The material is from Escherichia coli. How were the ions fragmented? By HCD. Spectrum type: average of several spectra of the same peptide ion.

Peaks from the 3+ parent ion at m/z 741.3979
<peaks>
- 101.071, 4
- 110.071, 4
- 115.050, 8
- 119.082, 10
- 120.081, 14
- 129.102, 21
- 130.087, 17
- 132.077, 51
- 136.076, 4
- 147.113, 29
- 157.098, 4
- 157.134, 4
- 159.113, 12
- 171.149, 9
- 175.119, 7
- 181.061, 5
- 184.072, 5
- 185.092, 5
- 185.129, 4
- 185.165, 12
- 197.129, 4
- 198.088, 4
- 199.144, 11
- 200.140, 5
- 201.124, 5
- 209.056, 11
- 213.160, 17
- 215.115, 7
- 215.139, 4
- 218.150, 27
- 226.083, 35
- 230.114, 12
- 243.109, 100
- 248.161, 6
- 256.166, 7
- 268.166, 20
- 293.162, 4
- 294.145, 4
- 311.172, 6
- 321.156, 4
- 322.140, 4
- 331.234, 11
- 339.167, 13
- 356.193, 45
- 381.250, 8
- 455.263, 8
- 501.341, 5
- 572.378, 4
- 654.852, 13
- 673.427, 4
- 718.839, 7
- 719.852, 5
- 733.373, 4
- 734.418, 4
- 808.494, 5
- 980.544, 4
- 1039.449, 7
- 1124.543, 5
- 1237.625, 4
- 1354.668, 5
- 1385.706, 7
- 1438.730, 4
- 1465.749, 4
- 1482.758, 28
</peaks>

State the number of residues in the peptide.
22 residues.

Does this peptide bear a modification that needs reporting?
Yes, the peptide bears a sodium ion in place of a proton on D14.

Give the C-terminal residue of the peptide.
Lysine [K].

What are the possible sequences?
NQLVVSVPSGNFGDLTAGLLAK, carrying a sodium ion in place of a proton (+21.982 Da) at an undetermined site
Estimated confidence: very high, 99%

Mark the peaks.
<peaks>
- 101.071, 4 [Q immonium]
- 110.071, 4 [unknown]
- 115.050, 8 [unknown]
- 119.082, 10 [unknown]
- 120.081, 14 [F immonium]
- 129.102, 21 [y1-H2O+]
- 130.087, 17 [y1-NH3+]
- 132.077, 51 [unknown]
- 136.076, 4 [unknown]
- 147.113, 29 [y1+]
- 157.098, 4 [PS-CO internal]
- 157.134, 4 [LA-CO internal]
- 159.113, 12 [unknown]
- 171.149, 9 [VV-CO internal]
- 175.119, 7 [unknown]
- 181.061, 5 [unknown]
- 184.072, 5 [unknown]
- 185.092, 5 [PS internal]
- 185.129, 4 [LA internal]
- 185.165, 12 [LV-CO internal]
- 197.129, 4 [VP internal]
- 198.088, 4 [unknown]
- 199.144, 11 [VV internal]
- 200.140, 5 [y2-H2O+]
- 201.124, 5 [y2-NH3+]
- 209.056, 11 [unknown]
- 213.160, 17 [LV internal]
- 215.115, 7 [a2+]
- 215.139, 4 [LT internal]
- 218.150, 27 [y2+]
- 226.083, 35 [b2-NH3+]
- 230.114, 12 [TAG internal]
- 243.109, 100 [b2+]
- 248.161, 6 [unknown]
- 256.166, 7 [unknown]
- 268.166, 20 [unknown]
- 293.162, 4 [unknown]
- 294.145, 4 [unknown]
- 311.172, 6 [unknown]
- 321.156, 4 [unknown]
- 322.140, 4 [unknown]
- 331.234, 11 [y3+]
- 339.167, 13 [b3-NH3+]
- 356.193, 45 [b3+]
- 381.250, 8 [unknown]
- 455.263, 8 [b4+]
- 501.341, 5 [y5+]
- 572.378, 4 [y6+]
- 654.852, 13 [unknown]
- 673.427, 4 [y7+]
- 718.839, 7 [unknown]
- 719.852, 5 [unknown]
- 733.373, 4 [y15-NH3++]
- 734.418, 4 [unknown]
- 808.494, 5 [unknown]
- 980.544, 4 [y10+]
- 1039.449, 7 [unknown]
- 1124.543, 5 [unknown]
- 1237.625, 4 [unknown]
- 1354.668, 5 [unknown]
- 1385.706, 7 [y14+]
- 1438.730, 4 [unknown]
- 1465.749, 4 [unknown]
- 1482.758, 28 [y15+]
</peaks>

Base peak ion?
m/z: 243.109 | Ion: b2+ | Description: the first 2 residues (NQ), charge 1+

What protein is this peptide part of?
Threonine synthase (thrC, P00934), residues 239 to 260.

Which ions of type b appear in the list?
b2, b3 and b4.